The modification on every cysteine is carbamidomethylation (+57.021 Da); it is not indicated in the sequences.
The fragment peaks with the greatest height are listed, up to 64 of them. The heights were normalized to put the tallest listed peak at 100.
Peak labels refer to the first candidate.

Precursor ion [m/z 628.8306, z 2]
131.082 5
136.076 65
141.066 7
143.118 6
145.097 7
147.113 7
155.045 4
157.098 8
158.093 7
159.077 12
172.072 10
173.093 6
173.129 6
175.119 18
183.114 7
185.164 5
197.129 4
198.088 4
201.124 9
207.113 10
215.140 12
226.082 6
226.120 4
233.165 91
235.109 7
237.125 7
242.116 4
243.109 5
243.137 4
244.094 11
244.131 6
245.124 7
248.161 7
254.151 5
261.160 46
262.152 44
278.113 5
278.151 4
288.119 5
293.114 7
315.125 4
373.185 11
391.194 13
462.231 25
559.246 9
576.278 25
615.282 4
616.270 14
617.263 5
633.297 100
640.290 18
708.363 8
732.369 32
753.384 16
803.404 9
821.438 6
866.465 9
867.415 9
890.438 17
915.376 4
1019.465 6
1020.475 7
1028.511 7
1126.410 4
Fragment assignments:
mz,ion
136.076,Y immonium
640.290,y6
753.384,y7
391.194,b4
373.185,b4-H2O
866.465,y8
157.098,b2
248.161,y2
147.113,y1
244.131,b3
226.120,b3-H2O
Proposed peptides:
1. GVSFLIGGYDTK: 85%
2. other: 15%
Mods: none
Chemical formula: C58H89N13O18
Calculated mass: 1255.6449 Da
Precursor mass error: +1.4 ppm
Matched intensity: 19%
Cleavages seen: 7 of 11
Observed mass: 1255.647 Da
Termini: one end was not made by the enzyme
Order taken from the database: G1-V2, G7-D10

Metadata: The study characterises S-adenosylmethionine synthetase (PfSAMS) of Plasmodium falciparum with a conditional knockdown and proximity-dependent biotin identification (BioID). Parasite lines expressing PfSAMS fused to GFP-BirA were biotin-labelled, and biotinylated proteins from schizonts or gametocytes were enriched on streptavidin and compared with controls to define the PfSAMS interaction network. Recorded for this sample: organism: Plasmodium falciparum; strain: NF54; extract: streptavidin pull-down of biotinylated proteins; method: nanoLC-MS/MS Orbitrap Exploris 480 DDA positive mode. The proteins underwent trypsin digestion. MS2 fragmentation method: HCD.